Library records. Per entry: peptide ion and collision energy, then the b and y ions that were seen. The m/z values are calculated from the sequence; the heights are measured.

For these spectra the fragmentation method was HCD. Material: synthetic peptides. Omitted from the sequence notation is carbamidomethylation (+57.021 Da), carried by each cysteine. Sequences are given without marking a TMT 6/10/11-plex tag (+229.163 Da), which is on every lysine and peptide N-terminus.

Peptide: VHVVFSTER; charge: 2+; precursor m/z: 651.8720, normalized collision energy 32
175.12/68 = y(1)
304.16/4 = y(2)
329.24/71 = b(1)
332.72/13 = b(4) 2+
405.21/3 = y(3)
406.26/10 = b(5) 2+
449.77/3 = b(6) 2+
466.30/41 = b(2)
487.76/18 = y(8) 2+
492.24/5 = y(4)
564.82/7 = b(8) 2+
565.37/29 = b(3)
639.31/16 = y(5)
664.43/32 = b(4)
738.38/38 = y(6)
811.50/18 = b(5)
837.45/37 = y(7)
898.53/8 = b(6)
974.51/100 = y(8)
999.58/3 = b(7)
1128.63/23 = b(8)

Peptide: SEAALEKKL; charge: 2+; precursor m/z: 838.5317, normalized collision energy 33
317.20/21 = b(1)
446.24/45 = b(2)
488.33/5 = y(4) 2+
489.36/20 = y(2)
517.28/30 = b(3)
544.88/9 = y(5) 2+
580.39/6 = y(6) 2+
588.32/39 = b(4)
594.36/14 = b(7) 2+
615.91/23 = y(7) 2+
680.43/12 = y(8) 2+
701.40/30 = b(5)
772.98/100 = b(8) 2+
830.45/34 = b(6)
846.62/45 = y(3)
975.66/26 = y(4)
1088.74/22 = y(5)
1159.78/22 = y(6)
1187.70/15 = b(7)
1230.82/21 = y(7)
1359.86/10 = y(8)

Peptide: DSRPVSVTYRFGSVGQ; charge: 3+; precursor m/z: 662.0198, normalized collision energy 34
147.08/53 = y(1)
204.10/55 = y(2)
294.67/57 = b(3) 2+
303.17/3 = y(3)
343.20/3 = b(4) 2+
345.20/100 = b(1)
392.73/4 = b(5) 2+
432.23/9 = b(2)
436.25/9 = b(6) 2+
485.78/6 = b(7) 2+
536.30/15 = b(8) 2+
588.33/5 = b(3)
617.84/9 = b(9) 2+
650.34/6 = y(12) 2+
750.39/5 = y(7)
797.93/4 = b(12) 2+
820.43/63 = y(15) 2+
841.45/3 = b(13) 2+
913.45/12 = y(8)
919.49/5 = b(15) 2+
1014.50/12 = y(9)
1113.57/5 = y(10)
1200.60/11 = y(11)
1396.72/13 = y(13)